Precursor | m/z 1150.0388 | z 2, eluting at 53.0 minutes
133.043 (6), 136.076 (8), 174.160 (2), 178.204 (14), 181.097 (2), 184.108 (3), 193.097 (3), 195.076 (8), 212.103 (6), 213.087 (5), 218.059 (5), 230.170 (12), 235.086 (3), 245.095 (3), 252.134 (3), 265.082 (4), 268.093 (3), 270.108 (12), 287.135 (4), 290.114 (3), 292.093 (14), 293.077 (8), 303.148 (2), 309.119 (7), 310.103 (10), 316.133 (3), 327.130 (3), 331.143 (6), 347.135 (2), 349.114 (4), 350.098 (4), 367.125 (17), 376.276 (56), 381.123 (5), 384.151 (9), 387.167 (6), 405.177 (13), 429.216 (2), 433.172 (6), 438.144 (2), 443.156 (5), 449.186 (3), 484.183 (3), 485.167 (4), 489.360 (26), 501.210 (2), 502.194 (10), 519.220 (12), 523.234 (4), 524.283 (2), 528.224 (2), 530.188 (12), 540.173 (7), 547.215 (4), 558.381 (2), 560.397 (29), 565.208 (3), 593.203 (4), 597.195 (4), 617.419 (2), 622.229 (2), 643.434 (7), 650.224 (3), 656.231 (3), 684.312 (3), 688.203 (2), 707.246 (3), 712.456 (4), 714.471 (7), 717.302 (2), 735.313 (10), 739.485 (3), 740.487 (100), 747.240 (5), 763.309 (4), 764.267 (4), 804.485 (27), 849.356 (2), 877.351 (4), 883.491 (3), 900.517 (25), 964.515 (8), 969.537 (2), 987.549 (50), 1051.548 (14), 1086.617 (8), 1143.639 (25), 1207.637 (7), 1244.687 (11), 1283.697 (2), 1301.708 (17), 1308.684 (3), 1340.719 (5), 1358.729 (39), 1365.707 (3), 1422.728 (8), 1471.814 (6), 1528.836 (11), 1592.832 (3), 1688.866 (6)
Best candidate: NPDGYC(+57.02)GLGGTGVSC(+57.02)PM(+15.99)AIK(+229.16) 98%
Modified residues: carbamidomethylation on C6, carbamidomethylation on C15, oxidation on M17 and a TMT 6/10/11-plex tag on K20
Explained intensity: 76%
Protein's organism: Mus musculus
Neutral mass: 2298.063 Da
Residues the ladder does not order: N1-P2, G12-V13, P16-M17
Peak assignments:
133.043 imm C(cam)
136.076 imm Y
184.108 a2
195.076 b2-NH3
212.103 b2
230.170 tag ion
270.108 int. PDG
309.119 b3-H2O
310.103 b3-NH3
316.133 int. PM(+15.99)A
327.130 b3
331.143 int. C(+57.02)GL
347.135 int. VSC(+57.02)
367.125 b4-NH3
376.276 y1
381.123 int. GYC(+57.02)
384.151 b4
429.216 int. PM(+15.99)AI
433.172 int. PDGY
438.144 int. GYC(+57.02)G
489.360 y2
519.220 a5
530.188 b5-NH3
547.215 b5
560.397 y3
593.203 int. PDGYC(+57.02)
643.434 y4-CH4SO
650.224 int. PDGYC(+57.02)G
707.246 b6
740.487 y5-CH4SO
747.240 b7-NH3
764.267 b7
804.485 y5
849.356 a8
877.351 b8
900.517 y6-CH4SO
964.515 y6
987.549 y7-CH4SO
1051.548 y7
1086.617 y8-CH4SO
1143.639 y9-CH4SO
1207.637 y9
1244.687 y10-CH4SO
1301.708 y11-CH4SO
1308.684 y10
1358.729 y12-CH4SO
1365.707 y11
1422.728 y12
1471.814 y13-CH4SO
1528.836 y14-CH4SO
1592.832 y14
1688.866 y15-CH4SO

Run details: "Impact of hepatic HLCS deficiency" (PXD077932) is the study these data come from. Sampled organism(s): Mus musculus. Experimental condition: run type: fraction series; material: liver; genotype: Hlcs floxed; time: 24 h fasted; tmt mix: eGFP-injected control and iCre-injected Hlcs liver knockout; fraction: 18. The protease used was trypsin. Acquisition details: instrument Orbitrap Fusion Lumos, fragmentation HCD.